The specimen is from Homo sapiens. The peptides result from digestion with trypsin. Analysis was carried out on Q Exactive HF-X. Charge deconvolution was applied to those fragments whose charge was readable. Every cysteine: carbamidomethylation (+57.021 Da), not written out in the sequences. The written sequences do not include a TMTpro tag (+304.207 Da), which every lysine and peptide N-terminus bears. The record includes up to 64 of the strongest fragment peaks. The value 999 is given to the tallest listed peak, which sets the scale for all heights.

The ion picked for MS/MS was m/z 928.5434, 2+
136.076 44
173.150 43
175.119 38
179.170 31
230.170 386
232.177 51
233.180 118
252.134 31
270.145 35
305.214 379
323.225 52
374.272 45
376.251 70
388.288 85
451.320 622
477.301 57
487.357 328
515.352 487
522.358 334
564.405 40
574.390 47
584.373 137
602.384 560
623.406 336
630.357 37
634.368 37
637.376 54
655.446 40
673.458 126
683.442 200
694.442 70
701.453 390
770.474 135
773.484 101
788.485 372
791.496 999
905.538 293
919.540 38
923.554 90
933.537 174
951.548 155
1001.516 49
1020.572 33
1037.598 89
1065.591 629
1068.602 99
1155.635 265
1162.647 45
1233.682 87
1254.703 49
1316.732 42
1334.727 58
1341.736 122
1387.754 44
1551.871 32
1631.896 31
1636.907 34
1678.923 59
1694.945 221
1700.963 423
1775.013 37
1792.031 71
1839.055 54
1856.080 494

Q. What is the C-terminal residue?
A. Lysine, written K.

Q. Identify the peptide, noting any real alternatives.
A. PISVSYNPATAK
Conf.: 0.99
Next best: none

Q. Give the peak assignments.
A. {"y1": 451.320, "y2": 522.358, "y3": 623.406, "y4": 694.442, "y5": 791.496, "y6": 905.538, "y7": 1068.602, "y8": 1155.635, "y9": 1254.703, "y10": 1341.736, "b2": 515.352, "b3": 602.384, "b4": 701.453, "b5": 788.485, "b6": 951.548, "b7": 1065.591, "b8": 1162.647, "b9": 1233.682, "b10": 1334.727, "y5-H2O": 773.484, "b3-H2O": 584.373, "b4-H2O": 683.442, "b5-H2O": 770.474, "b6-H2O": 933.537, "b11-H2O": 1387.754, "a1": 374.272, "a2": 487.357, "a3": 574.390, "a4": 673.458, "a6": 923.554, "a7": 1037.598, "precursor-H2O++": 919.540, "precursor": 1856.080, "internal PAT-H2O": 252.134, "internal PAT": 270.145, "imm. Y": 136.076, "tag ion": 305.214}